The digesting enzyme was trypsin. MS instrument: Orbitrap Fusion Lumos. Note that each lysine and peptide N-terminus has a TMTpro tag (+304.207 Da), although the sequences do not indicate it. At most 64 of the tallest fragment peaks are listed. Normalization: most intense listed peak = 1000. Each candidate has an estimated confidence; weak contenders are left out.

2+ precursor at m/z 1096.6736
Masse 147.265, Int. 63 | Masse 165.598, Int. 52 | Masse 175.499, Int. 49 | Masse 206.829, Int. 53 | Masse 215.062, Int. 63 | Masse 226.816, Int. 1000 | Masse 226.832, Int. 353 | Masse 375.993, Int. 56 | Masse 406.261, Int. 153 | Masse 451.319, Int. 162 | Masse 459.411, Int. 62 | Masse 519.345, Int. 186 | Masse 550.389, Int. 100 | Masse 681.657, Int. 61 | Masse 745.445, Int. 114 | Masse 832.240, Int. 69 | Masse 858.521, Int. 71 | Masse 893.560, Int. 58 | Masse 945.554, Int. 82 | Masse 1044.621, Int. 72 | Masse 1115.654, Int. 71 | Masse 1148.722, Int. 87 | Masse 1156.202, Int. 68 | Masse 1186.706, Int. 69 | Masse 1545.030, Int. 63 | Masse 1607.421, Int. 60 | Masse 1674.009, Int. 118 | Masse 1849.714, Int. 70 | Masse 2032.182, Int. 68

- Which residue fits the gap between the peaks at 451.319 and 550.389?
  The spacing of 99.070 matches valine (V), whose residue mass is 99.068.

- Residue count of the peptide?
  Peptide length = 15 residues.

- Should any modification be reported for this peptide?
  No.

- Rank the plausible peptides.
  TLPELSVAALTEIVK
Confidence: 0.99

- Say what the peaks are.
  519.35 (b2) | 451.32 (y1) | 406.26 (b1) | 1674.01 (y13) | 745.45 (b4) | 550.39 (y2) | 1148.72 (y8) | 945.55 (b6) | 1044.62 (b7) | 858.52 (b5) | 1115.65 (b8) | 1186.71 (b9) | 893.56 (y5)

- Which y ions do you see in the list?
  y1, y2, y5, y8 and y13.

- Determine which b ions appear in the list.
  b1, b2, b4, b5, b6, b7, b8 and b9.

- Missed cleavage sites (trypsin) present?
  Missed sites: 0.

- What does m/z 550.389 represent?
  At m/z 550.389: y2, corresponding to the last 2 residues (VK), charge 1+.